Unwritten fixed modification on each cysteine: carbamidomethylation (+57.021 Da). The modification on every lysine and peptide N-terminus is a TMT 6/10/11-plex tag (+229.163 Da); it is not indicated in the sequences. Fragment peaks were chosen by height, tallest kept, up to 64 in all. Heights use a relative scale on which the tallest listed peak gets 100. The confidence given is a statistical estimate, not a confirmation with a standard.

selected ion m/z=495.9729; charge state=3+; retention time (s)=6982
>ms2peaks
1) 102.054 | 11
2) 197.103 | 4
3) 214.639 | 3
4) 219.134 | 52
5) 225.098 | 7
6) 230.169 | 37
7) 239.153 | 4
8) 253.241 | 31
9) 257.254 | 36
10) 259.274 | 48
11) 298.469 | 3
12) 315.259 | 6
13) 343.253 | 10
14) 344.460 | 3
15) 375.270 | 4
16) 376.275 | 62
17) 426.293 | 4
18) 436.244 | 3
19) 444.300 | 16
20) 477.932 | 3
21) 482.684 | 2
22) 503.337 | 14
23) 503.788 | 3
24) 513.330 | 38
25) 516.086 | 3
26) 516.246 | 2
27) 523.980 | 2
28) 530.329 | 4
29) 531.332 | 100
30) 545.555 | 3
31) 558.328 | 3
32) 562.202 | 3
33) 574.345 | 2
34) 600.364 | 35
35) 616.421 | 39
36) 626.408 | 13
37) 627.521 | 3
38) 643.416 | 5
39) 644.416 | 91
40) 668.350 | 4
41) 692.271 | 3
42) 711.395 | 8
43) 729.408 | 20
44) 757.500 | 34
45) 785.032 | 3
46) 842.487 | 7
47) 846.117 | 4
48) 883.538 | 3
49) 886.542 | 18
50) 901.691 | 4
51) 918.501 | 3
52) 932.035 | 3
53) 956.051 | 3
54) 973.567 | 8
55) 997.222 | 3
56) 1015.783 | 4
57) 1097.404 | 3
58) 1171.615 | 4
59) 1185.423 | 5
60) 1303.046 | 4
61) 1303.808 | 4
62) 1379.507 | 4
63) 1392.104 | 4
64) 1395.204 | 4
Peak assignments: 376.28 = y1 +K, 513.33 = y2 +H, 600.36 = y3 +S, 729.41 = y4 +E, 842.49 = y5 +L, 343.25 = b1 +L, 444.30 = b2 +T, 531.33 = b3 +S, 644.42 = b4 +L, 757.50 = b5 +L, 886.54 = b6 +E, 973.57 = b7 +S, 711.40 = y4-H2O, 426.29 = b2-H2O, 626.41 = b4-H2O, 315.26 = a1, 503.34 = a3, 616.42 = a4, 197.10 = int. SH-CO, 225.10 = int. SH, 102.05 = immonium E, 230.17 = intact tag
Proposed sequence: LTSLLESHK, secure, 99%
PTMs: only the fixed ones | Theoretical neutral mass: 1484.8968 Da | Cleavages seen: 8 of 8 | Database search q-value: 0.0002 | Protein's organism: Mytilus galloprovincialis | Measured neutral mass: 1484.897 Da | Stretches of unproven order: none

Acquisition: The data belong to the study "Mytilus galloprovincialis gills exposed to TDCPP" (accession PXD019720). The origin of the sample is Mytilus galloprovincialis. Digestion protease: trypsin. Analysis was carried out on LTQ Orbitrap Elite.